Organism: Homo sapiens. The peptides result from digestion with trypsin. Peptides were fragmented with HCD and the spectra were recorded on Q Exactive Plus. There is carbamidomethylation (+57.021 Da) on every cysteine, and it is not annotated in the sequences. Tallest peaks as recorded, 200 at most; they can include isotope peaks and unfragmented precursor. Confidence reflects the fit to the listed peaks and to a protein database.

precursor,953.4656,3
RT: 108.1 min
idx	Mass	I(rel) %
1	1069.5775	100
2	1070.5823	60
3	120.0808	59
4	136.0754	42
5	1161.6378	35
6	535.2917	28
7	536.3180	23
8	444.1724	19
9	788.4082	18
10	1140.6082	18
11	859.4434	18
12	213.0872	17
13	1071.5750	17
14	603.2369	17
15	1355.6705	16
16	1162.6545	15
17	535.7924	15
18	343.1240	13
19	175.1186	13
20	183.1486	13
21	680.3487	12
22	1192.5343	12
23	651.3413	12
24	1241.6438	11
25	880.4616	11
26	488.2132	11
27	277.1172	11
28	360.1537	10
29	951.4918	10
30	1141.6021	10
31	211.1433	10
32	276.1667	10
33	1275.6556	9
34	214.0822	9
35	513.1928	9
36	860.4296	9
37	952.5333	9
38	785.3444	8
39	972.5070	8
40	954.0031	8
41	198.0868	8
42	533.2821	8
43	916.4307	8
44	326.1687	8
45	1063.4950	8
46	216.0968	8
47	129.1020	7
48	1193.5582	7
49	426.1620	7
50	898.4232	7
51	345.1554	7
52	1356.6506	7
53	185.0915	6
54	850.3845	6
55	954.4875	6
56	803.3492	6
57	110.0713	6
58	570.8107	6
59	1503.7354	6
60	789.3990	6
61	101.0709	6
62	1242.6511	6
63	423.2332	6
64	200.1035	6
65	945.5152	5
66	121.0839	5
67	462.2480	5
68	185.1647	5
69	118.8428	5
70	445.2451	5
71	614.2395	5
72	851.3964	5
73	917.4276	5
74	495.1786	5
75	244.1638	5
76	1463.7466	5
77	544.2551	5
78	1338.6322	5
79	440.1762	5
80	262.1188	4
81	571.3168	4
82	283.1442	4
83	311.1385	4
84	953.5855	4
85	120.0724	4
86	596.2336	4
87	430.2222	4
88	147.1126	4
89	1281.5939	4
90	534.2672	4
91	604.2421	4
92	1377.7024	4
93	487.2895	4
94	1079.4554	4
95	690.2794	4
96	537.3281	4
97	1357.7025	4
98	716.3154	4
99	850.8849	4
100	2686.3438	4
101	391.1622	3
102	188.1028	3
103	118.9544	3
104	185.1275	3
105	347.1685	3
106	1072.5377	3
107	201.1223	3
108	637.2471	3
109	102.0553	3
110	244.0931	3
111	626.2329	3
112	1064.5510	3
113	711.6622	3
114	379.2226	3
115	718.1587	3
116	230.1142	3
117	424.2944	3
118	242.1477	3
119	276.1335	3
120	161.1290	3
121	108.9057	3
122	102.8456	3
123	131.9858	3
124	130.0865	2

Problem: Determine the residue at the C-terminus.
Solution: R = arginine.

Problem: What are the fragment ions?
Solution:
* 1069.5775 = y9
* 1070.5823 = y9 iso1
* 120.0808 = Imm-F
* 136.0754 = Imm-Y
* 535.2917 = y9^2
* 536.3180 = y4
* 788.4082 = y6
* 1140.6082 = y10
* 859.4434 = y7
* 213.0872 = internal PD
* 603.2369 = internal PDFQD
* 535.7924 = y9^2 iso1
* 175.1186 = y1
* 183.1486 = a2
* 1192.5343 = b10
* 651.3413 = y5
* 1241.6438 = y11
* 488.2132 = internal PDFQ
* 277.1172 = internal FE
* 360.1537 = internal PDF
* 1141.6021 = y10 iso1
* 211.1433 = b2
* 785.3444 = b7-18
* 972.5070 = y8
* 916.4307 = b8
* 326.1687 = b3
* 1063.4950 = b9
* 216.0968 = internal QD-28
* 1193.5582 = y20^2
* 426.1620 = internal YFN(deam)
* 898.4232 = y15^2
* 185.0915 = internal PD-28
* 803.3492 = b7
* 110.0713 = Imm-H
* 570.8107 = y10^2
* 1503.7354 = y13
* 101.0709 = Imm-Q
* 1242.6511 = y11 iso1
* 423.2332 = y3
* 121.0839 = Imm-F iso1
* 917.4276 = b8 iso1
* 440.1762 = internal FEY
* 571.3168 = y10^2 iso1
* 283.1442 = internal YF-28
* 311.1385 = internal YF
* 430.2222 = y7^2
* 534.2672 = internal PLAHD
* 604.2421 = internal PDFQD iso1
* 716.3154 = b6
* 185.1275 = internal LA
* 201.1223 = internal SI
* 102.0553 = Imm-E
* 244.0931 = internal QD
* 276.1335 = internal FQ

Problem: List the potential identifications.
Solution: LPDFQDSIFEYFN(deam)TAPLAHDLTFR
Confidence: fairly high
Other candidates: LPDFQDSIFEYFNTAPLAHDLTFR at M+1 - very low
The extra dalton could be deamidation or an isotope peak.

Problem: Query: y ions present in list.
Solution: y1, y3, y4, y5, y6, y7, y8, y9, y10, y11, y13, y15 and y20.

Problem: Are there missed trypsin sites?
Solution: There are none.

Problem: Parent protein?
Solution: Serine/threonine-protein kinase MRCK beta (CDC42BPB, Q9Y5S2), residues 944 to 967.